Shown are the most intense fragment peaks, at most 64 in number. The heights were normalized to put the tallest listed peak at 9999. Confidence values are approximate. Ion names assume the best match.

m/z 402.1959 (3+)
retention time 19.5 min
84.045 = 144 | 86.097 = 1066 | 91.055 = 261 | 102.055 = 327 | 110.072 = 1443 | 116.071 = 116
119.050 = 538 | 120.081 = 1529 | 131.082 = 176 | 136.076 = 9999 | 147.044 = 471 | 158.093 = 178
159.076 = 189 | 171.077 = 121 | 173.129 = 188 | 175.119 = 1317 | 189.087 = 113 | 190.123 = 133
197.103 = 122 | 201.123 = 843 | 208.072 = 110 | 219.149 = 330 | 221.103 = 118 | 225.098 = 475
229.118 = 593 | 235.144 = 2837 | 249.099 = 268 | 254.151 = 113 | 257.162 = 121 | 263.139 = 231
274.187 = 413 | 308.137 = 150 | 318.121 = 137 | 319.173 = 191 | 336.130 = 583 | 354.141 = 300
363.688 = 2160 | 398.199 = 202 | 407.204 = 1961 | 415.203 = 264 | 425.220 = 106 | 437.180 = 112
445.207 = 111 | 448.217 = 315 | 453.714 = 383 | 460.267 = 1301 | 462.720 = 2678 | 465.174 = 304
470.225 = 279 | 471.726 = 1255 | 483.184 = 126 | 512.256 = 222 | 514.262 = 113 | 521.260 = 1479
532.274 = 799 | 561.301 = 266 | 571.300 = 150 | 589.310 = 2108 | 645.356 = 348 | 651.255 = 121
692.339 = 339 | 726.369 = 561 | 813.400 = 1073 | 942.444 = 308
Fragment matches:
mz,ion
175.119,y1+ +R
274.187,y2+ +V
460.267,y3+ +W
589.310,y4+ +E
726.369,y5+ +H
363.688,y5++
813.400,y6+ +S
407.204,y6++
942.444,y7+ +E
471.726,y7++
521.260,y8++ +V
263.139,b2+ +YV
158.093,y1-NH3+
257.162,y2-NH3+
571.300,y4-H2O+
398.199,y6-H2O++
462.720,y7-H2O++
512.256,y8-H2O++
235.144,a2+
197.103,SH-CO internal
201.123,VE-CO internal
225.098,SH internal
229.118,VE internal
336.130,ESH-H2O internal
354.141,ESH internal
415.203,EWV internal
483.184,ESHE internal
84.045,imm E-H2O
102.055,imm E
110.072,imm H
136.076,imm Y
Top hit: YVESHEWVR [0.99]
Mods: none | Elemental formula: C55H77N15O16 | Monoisotopic mass: 1203.5673 Da | Precursor mass error: -1.2 ppm | Explained intensity: 78% | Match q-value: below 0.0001 | Protein match: Glycine cleavage system H protein (gcvH, Q7N198) | Residues: 10-18 | Precursor neutral mass: 1203.566 Da | Stretches of unproven order: none

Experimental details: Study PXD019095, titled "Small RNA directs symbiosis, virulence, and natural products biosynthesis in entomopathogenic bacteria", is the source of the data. Sample source (organism): Photorhabdus laumondii. Protease used: trypsin. The mass spectrometer was Q Exactive.